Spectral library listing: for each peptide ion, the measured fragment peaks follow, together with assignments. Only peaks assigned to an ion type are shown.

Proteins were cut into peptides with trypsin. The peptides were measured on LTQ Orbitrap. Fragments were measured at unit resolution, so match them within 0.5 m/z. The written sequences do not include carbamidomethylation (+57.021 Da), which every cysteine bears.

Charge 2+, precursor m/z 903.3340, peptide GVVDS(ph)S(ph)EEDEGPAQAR
374.30   1183 <y3>; 542.33   3073 <y5>; 599.32   9999 <y6>; 726.90   6020 <y13-H3PO4²⁺>; 728.43   4316 <y7>; 729.58   1639 <y7+i>
776.55   5341 <y14-H3PO4²⁺>; 843.40   7074 <y8>; 844.38   1172 <y8+i>; 894.46   4580 <precursor-H2O²⁺>; 972.60   1605 <y9>; 980.42   948 <b9-H3PO4>
1166.46   1648 <b11-H3PO4>; 1207.41   2129 <b10>; 1208.28   791 <b10+i>; 1334.58   1250 <b13-H3PO4>; 1560.51   1026 <b14>
Est. probability: 0.99